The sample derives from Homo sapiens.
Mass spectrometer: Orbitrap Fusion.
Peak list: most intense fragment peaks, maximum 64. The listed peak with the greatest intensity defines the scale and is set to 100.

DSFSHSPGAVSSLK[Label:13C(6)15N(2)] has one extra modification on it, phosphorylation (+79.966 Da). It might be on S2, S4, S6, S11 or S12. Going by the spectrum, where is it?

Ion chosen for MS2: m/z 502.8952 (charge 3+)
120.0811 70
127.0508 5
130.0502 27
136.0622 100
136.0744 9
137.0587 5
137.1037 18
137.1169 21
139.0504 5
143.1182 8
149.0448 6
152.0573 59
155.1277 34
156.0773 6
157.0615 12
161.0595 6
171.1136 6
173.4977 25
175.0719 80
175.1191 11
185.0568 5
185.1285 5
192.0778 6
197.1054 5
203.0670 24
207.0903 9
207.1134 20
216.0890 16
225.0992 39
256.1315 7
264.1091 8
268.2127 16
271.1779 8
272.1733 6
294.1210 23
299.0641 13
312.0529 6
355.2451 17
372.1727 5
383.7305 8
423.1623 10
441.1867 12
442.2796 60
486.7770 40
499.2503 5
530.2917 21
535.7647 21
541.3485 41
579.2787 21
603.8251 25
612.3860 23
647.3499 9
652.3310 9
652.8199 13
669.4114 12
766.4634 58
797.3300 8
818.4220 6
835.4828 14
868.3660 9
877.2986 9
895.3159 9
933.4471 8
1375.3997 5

Compatible with y10++ at 535.7647 and y9 at 933.4471: S6. Not compatible: S4. The evidence from b2 at 203.0670, y10++ at 535.7647 and y11++ at 579.2787 fits S6 and not S2. Agreement with y4 at 442.2796, y5 at 541.3485 and y8 at 766.4634 is found for S6 but not for S11. The modified site is S6, giving DSFSHS[Phospho]PGAVSSLK[Label:13C(6)15N(2)].

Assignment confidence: secure, 99%
What each peak is: 120.0811 = immonium F; 137.1169 = y1-H2O; 143.1182 = internal AV-CO; 155.1277 = y1; 171.1136 = internal AV; 175.0719 = a2; 185.0568 = b2-H2O; 197.1054 = internal SH-CO; 203.0670 = b2; 207.0903 = internal SH-H2O; 225.0992 = internal SH; 268.2127 = y2; 271.1779 = y5++; 355.2451 = y3; 372.1727 = internal FSH; 383.7305 = y8++; 442.2796 = y4; 486.7770 = y10-H3PO4++; 499.2503 = internal PGAVSS; 530.2917 = y11-H3PO4++; 535.7647 = y10++; 541.3485 = y5; 579.2787 = y11++; 603.8251 = y12-H3PO4++; 612.3860 = y6; 647.3499 = y13-H3PO4++; 652.8199 = y12++; 669.4114 = y7; 766.4634 = y8; 797.3300 = b8-H3PO4; 835.4828 = y9-H3PO4; 868.3660 = b9-H3PO4; 877.2986 = b8-H2O; 895.3159 = b8; 933.4471 = y9